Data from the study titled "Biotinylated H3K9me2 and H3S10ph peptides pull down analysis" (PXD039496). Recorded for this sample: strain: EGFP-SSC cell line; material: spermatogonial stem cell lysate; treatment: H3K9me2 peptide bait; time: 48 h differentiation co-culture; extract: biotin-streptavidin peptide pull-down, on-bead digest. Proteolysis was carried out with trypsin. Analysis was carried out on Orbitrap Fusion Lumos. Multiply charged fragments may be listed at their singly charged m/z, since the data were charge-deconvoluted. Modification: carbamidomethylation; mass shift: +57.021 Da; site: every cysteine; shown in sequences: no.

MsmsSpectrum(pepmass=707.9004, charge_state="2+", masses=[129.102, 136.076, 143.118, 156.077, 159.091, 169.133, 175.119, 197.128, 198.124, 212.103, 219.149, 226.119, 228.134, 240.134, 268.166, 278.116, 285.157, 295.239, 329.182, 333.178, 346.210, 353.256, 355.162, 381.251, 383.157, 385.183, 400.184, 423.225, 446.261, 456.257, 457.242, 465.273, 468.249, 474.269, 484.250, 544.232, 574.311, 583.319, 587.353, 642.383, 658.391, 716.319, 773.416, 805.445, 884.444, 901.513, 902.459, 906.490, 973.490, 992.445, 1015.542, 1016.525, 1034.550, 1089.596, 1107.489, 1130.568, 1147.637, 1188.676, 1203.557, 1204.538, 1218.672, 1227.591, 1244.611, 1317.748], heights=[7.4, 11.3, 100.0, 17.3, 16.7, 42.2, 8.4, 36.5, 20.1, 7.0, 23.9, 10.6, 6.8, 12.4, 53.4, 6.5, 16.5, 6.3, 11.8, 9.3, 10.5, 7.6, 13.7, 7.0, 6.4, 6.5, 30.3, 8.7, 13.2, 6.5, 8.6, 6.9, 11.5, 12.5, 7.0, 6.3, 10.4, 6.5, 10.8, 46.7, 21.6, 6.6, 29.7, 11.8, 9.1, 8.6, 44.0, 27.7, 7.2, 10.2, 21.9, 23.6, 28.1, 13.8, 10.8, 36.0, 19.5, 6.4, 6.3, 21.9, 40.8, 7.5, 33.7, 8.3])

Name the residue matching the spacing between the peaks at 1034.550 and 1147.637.
The residue mass of leucine or isoleucine (L/I) is 113.084, which matches the gap of 113.087.

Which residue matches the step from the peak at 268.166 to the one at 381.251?
The separation is 113.085, consistent with leucine or isoleucine (L/I) at residue mass 113.084.

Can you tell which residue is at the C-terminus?
It is lysine (K).

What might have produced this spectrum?
PVAIQTYPVLGEK
Conf.: secure

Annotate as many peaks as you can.
y1-H2O at 129.10, imm. Y at 136.08, a2 at 169.13, b2 at 197.13, b3 at 268.17, y3 at 333.18, a4 at 353.26, b4 at 381.25, y4 at 446.26, y6 at 642.38, b7 at 773.42, y7 at 805.45, y8 at 906.49, y9 at 1034.55, y10 at 1147.64, y11 at 1218.67, y12 at 1317.75

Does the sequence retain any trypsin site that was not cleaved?
Count: 0.

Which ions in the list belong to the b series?
b2, b3, b4 and b7.

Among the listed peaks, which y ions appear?
y3, y4, y6, y7, y8, y9, y10, y11 and y12.